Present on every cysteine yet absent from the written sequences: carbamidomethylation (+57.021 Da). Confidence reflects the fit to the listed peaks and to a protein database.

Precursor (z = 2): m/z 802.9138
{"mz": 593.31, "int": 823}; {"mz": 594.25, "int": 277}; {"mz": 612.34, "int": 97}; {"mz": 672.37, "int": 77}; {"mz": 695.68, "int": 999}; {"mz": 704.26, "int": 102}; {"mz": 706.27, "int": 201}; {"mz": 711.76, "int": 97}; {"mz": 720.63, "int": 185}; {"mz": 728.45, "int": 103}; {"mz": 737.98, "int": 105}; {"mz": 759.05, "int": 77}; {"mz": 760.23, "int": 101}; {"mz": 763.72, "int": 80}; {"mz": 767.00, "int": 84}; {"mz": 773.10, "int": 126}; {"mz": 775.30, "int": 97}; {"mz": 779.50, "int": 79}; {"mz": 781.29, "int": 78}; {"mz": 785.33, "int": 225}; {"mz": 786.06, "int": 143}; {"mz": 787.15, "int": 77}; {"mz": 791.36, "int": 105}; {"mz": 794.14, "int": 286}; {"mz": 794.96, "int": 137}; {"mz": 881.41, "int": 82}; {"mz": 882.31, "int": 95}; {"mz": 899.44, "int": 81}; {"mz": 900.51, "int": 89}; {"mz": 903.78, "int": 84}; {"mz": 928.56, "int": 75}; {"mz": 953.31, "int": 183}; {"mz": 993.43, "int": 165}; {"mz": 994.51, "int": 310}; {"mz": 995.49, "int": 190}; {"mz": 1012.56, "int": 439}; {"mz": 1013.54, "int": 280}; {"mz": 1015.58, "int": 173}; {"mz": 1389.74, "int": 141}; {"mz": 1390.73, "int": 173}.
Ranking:
- SQPSLVSEALPKDSF (90%)
Modifications: none | Calculated monoisotopic mass: 1603.8094 Da | Intensity explained: 56% | Source protein: Protocadherin-12 (PCDH12, Q9NPG4) | Species: Homo sapiens | Measured neutral mass: 1603.813 Da | Peptide ends: one end was not made by the enzyme | Order not fixed by the main ion series: S1-Q2, P3-V6, S7-A9, P11-S14
Interpreted peaks: 593.31 [y5], 612.34 [b6], 695.68 [y13^2], 706.27 [y6], 720.63 [b14^2], 794.14 [prec-H2O^2], 881.41 [b9-H2O], 899.44 [b9], 993.43 [y9], 994.51 [b10-H2O], 1012.56 [b10], 1013.54 [b10 isotope], 1389.74 [y13]

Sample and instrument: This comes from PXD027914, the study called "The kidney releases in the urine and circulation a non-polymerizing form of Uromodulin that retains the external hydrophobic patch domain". Biological source: Homo sapiens. Sample conditions: method: Orbitrap Fusion Lumos, chymotrypsin digest, CID. Protease for the digest: chymotrypsin. Fragmentation by CID. Fragment masses are of low resolution, good to about 0.5 m/z.